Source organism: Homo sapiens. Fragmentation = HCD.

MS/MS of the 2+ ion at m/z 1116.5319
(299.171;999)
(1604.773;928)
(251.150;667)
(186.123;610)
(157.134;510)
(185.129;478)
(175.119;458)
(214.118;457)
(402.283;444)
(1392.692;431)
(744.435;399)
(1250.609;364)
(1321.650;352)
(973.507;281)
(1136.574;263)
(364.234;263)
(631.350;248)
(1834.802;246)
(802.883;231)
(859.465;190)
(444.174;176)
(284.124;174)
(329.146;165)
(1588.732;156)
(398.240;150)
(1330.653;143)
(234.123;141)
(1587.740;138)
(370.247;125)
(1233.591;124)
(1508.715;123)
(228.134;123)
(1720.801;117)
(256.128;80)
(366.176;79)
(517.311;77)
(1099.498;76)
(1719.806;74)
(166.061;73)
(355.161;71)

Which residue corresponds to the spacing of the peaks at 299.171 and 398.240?
With a residue mass of 99.068, valine (V) matches the gap of 99.069.

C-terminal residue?
Residue: arginine (R).

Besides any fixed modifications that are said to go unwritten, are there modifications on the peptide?
The answer is no.

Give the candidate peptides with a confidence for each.
1. AINVDDPDAANYNDINDVKR - 0.99

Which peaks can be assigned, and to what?
157.13: a2, 175.12: y1, 185.13: b2, 186.12: internal NV-CO, 214.12: internal NV, 228.13: internal IN, 284.12: internal PDA, 299.17: b3, 329.15: internal NVD, 355.16: internal PDAA, 370.25: a4, 398.24: b4, 402.28: y3, 444.17: internal NVDD, 517.31: y4, 631.35: y5, 744.44: y6, 802.88: y14^2, 859.47: y7, 973.51: y8, 1136.57: y9, 1233.59: y10-NH3, 1250.61: y10, 1321.65: y11, 1392.69: y12, 1587.74: y14-NH3, 1588.73: y14-NH3 13C, 1604.77: y14, 1719.81: y15, 1720.80: y15 13C, 1834.80: y16